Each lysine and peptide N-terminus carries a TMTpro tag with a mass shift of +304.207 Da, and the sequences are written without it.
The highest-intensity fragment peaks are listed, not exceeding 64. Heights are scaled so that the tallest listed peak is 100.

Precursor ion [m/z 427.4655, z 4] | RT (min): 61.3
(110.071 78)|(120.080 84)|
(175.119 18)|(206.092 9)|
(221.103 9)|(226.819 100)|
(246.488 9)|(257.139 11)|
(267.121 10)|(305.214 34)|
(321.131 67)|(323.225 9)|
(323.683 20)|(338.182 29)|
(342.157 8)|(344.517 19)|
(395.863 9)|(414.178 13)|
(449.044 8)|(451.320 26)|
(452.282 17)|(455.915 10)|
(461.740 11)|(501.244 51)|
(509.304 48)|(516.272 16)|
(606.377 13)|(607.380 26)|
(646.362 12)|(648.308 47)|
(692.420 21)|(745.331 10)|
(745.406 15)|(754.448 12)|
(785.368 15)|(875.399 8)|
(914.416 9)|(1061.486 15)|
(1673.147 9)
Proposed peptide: FGHFEHFYYR [very strong]
Calculated mass: 1705.8326 Da
Share of listed intensity explained: 55%
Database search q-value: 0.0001
Precursor neutral mass: 1705.833 Da
Ion assignments: 175.119 is y1+, 338.182 is y2+, 501.244 is y3+, 648.308 is y4+, 785.368 is y5+, 914.416 is y6+, 1061.486 is y7+, 452.282 is b1+, 509.304 is b2+, 646.362 is b3+, 323.683 is b3++, 461.740 is b5++, 342.157 is internal GHF, 414.178 is internal HFE, 110.071 is imm. H, 120.080 is imm. F, 305.214 is intact tag

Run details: Proteins were subjected to digestion with trypsin. The mass spectrometer used for acquisition was Orbitrap Fusion Lumos.